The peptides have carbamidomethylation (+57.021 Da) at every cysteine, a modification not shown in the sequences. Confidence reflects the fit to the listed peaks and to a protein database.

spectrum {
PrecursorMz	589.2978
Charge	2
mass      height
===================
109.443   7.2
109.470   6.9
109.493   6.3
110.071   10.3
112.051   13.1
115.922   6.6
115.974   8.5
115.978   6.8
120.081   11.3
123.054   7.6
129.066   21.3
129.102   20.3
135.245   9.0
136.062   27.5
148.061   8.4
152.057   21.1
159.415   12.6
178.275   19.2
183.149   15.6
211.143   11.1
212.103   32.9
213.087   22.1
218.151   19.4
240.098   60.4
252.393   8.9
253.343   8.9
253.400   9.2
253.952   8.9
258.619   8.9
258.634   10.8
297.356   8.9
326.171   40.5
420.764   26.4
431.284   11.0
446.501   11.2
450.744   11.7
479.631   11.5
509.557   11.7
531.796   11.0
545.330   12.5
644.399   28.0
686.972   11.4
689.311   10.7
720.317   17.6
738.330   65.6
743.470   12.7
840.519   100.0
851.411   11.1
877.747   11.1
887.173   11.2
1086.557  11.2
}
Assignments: y2+ = 218.151, y5+ = 545.330, y6+ = 644.399, y7+ = 743.470, y8+ = 840.519, y8++ = 420.764, y1-H2O+ = 129.102, b2-H3PO4+ = 240.098
Sequences that fit:
#1 [Acetyl]-S[Phospho]QPVVVIDAK (99%)
PTMs: acetylation on the N-terminus and phosphorylation on S1; Formula: C49H85N12O19P; Theoretical neutral mass: 1176.5792 Da; Precursor error: +1.6 ppm; Matched intensity: 31%; Bond coverage: 5 of 9

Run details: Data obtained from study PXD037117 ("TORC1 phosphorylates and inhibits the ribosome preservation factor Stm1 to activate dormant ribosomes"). Species listed for the study: Saccharomyces cerevisiae and Homo sapiens. Conditions of this sample: extract: phosphopeptides (Fe(III)-IMAC enrichment). Data acquired on Orbitrap Fusion Lumos.